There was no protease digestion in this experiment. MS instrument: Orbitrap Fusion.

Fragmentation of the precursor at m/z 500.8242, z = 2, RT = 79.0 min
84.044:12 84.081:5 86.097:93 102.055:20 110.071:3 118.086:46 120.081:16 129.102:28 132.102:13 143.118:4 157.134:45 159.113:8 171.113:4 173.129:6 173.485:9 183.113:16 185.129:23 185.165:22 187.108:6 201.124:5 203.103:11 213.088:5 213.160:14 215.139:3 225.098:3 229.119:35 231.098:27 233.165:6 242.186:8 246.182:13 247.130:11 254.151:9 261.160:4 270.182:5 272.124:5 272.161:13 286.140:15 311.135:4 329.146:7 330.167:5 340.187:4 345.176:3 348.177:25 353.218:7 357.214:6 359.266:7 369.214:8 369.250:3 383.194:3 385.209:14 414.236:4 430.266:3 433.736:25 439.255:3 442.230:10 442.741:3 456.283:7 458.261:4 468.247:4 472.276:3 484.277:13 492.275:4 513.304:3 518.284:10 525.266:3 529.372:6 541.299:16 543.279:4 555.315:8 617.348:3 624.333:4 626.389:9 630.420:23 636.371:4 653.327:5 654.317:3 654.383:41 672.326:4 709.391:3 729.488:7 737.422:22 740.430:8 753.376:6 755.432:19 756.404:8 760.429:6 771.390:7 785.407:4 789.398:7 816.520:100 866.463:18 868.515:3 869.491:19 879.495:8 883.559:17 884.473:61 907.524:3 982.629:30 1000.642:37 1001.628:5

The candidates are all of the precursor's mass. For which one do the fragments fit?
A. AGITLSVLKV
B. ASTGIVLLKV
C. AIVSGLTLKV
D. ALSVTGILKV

D. For the b and y ions, the match counts are 5 for A, 4 for B, 7 for C and 11 for D.

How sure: near certain
Interpreted peaks:
- 118.086: y1
- 246.182: y2
- 359.266: y3
- 529.372: y5
- 630.420: y6
- 729.488: y7
- 816.520: y8
- 185.129: b2
- 272.161: b3
- 472.276: b5
- 883.559: b9
- 254.151: b3-H2O
- 353.218: b4-H2O
- 157.134: a2
- 1000.642: precursor
- 345.176: int SVTG
- 84.081: immonium K-NH3
- 86.097: immonium L/I
Likely also present: VLGDVGITEV (2+, m/z 501.28): b2 213.160, y2 247.130, b3 270.182, y3 348.177, b4 385.209, b5 484.277, y5 518.284, b6 541.299, y6 617.348, b7 654.383, b8 755.432, y8 789.398, b9 884.473